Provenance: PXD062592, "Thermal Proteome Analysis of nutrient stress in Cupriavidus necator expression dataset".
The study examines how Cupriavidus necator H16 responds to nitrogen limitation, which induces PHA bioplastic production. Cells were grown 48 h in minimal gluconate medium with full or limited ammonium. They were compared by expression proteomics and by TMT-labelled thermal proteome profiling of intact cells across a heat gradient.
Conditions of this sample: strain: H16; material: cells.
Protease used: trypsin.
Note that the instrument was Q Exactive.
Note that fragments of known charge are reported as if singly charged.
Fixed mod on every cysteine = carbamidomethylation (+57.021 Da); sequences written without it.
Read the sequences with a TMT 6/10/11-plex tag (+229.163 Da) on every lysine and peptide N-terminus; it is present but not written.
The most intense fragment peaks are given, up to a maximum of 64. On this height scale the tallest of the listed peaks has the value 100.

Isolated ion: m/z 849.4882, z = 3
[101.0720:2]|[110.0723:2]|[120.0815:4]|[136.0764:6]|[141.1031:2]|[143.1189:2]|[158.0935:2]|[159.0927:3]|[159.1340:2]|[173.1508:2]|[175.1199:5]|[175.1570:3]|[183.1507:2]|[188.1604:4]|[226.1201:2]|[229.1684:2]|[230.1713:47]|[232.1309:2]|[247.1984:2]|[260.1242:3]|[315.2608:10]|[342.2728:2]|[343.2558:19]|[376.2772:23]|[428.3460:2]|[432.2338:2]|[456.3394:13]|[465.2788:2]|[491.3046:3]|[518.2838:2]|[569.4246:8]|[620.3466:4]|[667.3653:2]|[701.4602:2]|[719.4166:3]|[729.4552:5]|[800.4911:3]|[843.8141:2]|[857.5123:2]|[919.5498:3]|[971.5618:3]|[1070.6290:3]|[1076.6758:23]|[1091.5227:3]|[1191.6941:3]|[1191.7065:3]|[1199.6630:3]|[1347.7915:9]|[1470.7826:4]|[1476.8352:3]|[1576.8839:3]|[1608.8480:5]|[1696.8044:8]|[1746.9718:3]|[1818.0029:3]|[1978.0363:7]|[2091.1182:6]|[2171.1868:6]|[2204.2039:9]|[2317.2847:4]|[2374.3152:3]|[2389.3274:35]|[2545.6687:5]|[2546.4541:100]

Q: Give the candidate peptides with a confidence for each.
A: IILCAGNVEGVDKVEDK [secure]

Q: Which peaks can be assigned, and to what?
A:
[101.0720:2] [n/a]|[110.0723:2] [n/a]|[120.0815:4] [n/a]|[136.0764:6] [n/a]|[141.1031:2] [n/a]|[143.1189:2] [n/a]|[158.0935:2] [n/a]|[159.0927:3] [n/a]|[159.1340:2] [n/a]|[173.1508:2] [n/a]|[175.1199:5] [n/a]|[175.1570:3] [n/a]|[183.1507:2] [n/a]|[188.1604:4] [n/a]|[226.1201:2] [n/a]|[229.1684:2] [n/a]|[230.1713:47] [tag ion]|[232.1309:2] [n/a]|[247.1984:2] [n/a]|[260.1242:3] [n/a]|[315.2608:10] [a1]|[342.2728:2] [n/a]|[343.2558:19] [b1]|[376.2772:23] [y1]|[428.3460:2] [a2]|[432.2338:2] [n/a]|[456.3394:13] [b2]|[465.2788:2] [n/a]|[491.3046:3] [y2]|[518.2838:2] [n/a]|[569.4246:8] [b3]|[620.3466:4] [y3]|[667.3653:2] [n/a]|[701.4602:2] [a4]|[719.4166:3] [y4]|[729.4552:5] [b4]|[800.4911:3] [b5]|[843.8141:2] [parent-NH3³⁺]|[857.5123:2] [b6]|[919.5498:3] [n/a]|[971.5618:3] [b7]|[1070.6290:3] [b8]|[1076.6758:23] [y5]|[1091.5227:3] [n/a]|[1191.6941:3] [y6]|[1191.7065:3] [n/a]|[1199.6630:3] [b9]|[1347.7915:9] [y8]|[1470.7826:4] [b12]|[1476.8352:3] [y9]|[1576.8839:3] [n/a]|[1608.8480:5] [n/a]|[1696.8044:8] [n/a]|[1746.9718:3] [y12]|[1818.0029:3] [y13]|[1978.0363:7] [y14]|[2091.1182:6] [y15]|[2171.1868:6] [b16]|[2204.2039:9] [y16]|[2317.2847:4] [n/a]|[2374.3152:3] [n/a]|[2389.3274:35] [n/a]|[2545.6687:5] [n/a]|[2546.4541:100] [parent]

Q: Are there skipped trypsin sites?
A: 1 found, after K13.

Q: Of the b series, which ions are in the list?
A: b1, b2, b3, b4, b5, b6, b7, b8, b9, b12 and b16.

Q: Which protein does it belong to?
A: Potassium binding protein Kbp (lysM, Q0KCT9), residues 87 to 103.